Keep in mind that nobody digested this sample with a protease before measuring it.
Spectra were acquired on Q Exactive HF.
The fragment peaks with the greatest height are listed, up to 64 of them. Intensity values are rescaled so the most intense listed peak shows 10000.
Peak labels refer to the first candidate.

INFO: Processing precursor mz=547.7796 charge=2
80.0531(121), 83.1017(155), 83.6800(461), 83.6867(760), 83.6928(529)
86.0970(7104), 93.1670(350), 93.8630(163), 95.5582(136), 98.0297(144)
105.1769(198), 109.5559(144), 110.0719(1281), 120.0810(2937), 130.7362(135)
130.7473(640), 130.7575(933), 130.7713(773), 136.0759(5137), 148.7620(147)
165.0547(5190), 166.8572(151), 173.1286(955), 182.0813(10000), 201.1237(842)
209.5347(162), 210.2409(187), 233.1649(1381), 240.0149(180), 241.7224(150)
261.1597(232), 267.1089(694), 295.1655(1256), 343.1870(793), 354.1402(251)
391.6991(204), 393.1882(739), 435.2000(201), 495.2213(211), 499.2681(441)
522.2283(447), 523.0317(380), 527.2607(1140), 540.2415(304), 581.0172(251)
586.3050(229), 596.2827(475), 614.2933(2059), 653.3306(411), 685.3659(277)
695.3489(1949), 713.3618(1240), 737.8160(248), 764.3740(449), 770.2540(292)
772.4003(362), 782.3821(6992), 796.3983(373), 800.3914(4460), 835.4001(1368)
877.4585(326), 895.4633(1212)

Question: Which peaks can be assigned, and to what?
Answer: 182.0813 (y1) | 295.1655 (y2) | 261.1597 (b2) | 527.2607 (b4) | 614.2933 (b5) | 713.3618 (b6) | 800.3914 (b7) | 596.2827 (b5-H2O) | 695.3489 (b6-H2O) | 782.3821 (b7-H2O) | 391.6991 (b7-H2O 2+) | 895.4633 (b8-H2O) | 233.1649 (a2) | 499.2681 (a4) | 685.3659 (a6) | 772.4003 (a7) | 173.1286 (internal-SL-CO) | 201.1237 (internal-SL) | 267.1089 (internal-EH) | 354.1402 (internal-EHS) | 86.0970 (L/I immonium) | 110.0719 (H immonium) | 120.0810 (F immonium) | 136.0759 (Y immonium)

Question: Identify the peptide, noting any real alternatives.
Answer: FLEHSVSLY (confidence 0.99)

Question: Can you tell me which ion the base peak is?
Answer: The ion y1 accounts for m/z 182.0813: the last residue (Y), charge 1+.

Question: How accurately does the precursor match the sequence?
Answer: Theoretical m/z = 547.7795, thus error = +0.2 ppm.

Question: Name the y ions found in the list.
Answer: y1 and y2.